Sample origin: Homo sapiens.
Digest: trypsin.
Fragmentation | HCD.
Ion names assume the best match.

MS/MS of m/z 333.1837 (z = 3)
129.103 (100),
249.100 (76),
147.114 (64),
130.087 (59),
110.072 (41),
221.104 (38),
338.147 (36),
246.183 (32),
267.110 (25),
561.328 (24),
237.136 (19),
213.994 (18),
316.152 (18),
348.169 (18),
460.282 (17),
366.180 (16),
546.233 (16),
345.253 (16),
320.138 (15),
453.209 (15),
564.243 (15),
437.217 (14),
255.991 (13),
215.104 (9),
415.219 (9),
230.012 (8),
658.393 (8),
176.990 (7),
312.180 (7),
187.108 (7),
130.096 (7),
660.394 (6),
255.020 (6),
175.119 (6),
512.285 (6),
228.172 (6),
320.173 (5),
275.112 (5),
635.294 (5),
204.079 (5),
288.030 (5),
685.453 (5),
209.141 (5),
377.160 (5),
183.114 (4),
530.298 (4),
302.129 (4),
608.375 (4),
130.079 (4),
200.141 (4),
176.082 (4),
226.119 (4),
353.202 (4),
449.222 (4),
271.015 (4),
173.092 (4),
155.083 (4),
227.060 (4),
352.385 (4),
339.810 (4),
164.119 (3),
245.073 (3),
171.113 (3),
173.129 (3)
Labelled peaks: 110.072 (imm H) | 129.103 (y1-18) | 130.087 (y1-17) | 147.114 (y1) | 173.092 (a2) | 173.129 (y3^2) | 228.172 (y2-18) | 246.183 (y2) | 316.152 (int(VTD)) | 320.138 (b3-18) | 338.147 (b3) | 345.253 (y3) | 348.169 (int(EHV-18)) | 366.180 (int(EHV)) | 415.219 (int(VTDV)) | 437.217 (b4) | 453.209 (int(HVTD)) | 460.282 (y4) | 561.328 (y5) | 660.394 (y6)
Possible identities: {"AEHVTDVVK": "99%"}
PTMs: none
Molecular formula: C43H72N12O15
Precursor mass error: +5.3 ppm
Cleavages seen: 6 of 8
Protein: Tumor protein p73 (TP73, O15350)